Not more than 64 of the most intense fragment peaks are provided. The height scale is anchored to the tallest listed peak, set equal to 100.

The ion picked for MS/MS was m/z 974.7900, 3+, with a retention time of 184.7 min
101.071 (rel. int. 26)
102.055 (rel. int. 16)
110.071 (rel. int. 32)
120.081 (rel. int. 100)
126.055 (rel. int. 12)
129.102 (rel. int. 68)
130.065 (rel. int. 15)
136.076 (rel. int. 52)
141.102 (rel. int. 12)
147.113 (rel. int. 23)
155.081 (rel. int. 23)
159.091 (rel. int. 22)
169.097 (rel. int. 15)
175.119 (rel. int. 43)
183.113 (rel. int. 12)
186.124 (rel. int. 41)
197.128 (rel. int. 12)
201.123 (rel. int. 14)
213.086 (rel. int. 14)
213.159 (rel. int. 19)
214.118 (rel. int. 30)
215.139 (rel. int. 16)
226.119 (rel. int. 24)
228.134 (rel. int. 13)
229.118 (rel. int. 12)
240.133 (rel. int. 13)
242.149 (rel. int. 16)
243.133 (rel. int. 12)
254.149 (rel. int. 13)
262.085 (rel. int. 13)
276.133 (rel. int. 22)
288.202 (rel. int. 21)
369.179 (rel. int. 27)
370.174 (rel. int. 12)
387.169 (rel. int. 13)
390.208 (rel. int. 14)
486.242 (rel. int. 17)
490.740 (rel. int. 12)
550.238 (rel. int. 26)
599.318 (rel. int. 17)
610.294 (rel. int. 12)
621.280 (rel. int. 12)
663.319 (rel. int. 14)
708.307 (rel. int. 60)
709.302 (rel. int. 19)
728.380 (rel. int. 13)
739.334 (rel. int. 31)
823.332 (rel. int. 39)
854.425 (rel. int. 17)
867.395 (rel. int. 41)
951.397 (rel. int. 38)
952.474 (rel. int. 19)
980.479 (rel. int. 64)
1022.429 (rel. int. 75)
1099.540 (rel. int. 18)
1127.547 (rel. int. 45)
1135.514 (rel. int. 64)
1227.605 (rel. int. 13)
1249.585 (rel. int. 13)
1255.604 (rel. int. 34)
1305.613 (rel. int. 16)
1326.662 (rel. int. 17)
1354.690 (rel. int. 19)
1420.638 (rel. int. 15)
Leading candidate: QDQRVEQLFQVMN[Deamidated]GILAQDSAC[Carbamidomethyl]SQR (confidence 80%); other (confidence 20%)
Observed mass: 2921.348 Da
Peak identities: 175.12 y1, 390.21 y3, 550.24 y4, 621.28 y5, 708.31 y6, 823.33 y7, 951.40 y8, 1022.43 y9, 1135.51 y10, 1305.61 y12, 1420.64 y13, 610.29 b5-NH3, 739.33 b6-NH3, 370.17 b6-NH3^2, 867.40 b7-NH3, 980.48 b8-NH3, 490.74 b8-NH3^2, 1127.55 b9-NH3, 1255.60 b10-NH3, 1354.69 b11-NH3, 1099.54 b19-NH3^2, 101.07 a1, 201.12 internal VE-CO, 228.13 internal QV, 229.12 internal VE, 242.15 internal QL, 276.13 internal FQ, 102.06 E immonium, 120.08 F immonium

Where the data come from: Material from Homo sapiens was analysed. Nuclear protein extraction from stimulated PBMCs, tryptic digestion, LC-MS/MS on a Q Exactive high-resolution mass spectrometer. Sample details: material: peripheral blood mononuclear cells; treatment: inflammatory stimulation; extract: nuclear proteins; method: Q Exactive LC-MS/MS. Digestion protease: trypsin. Which fragmentation method? HCD.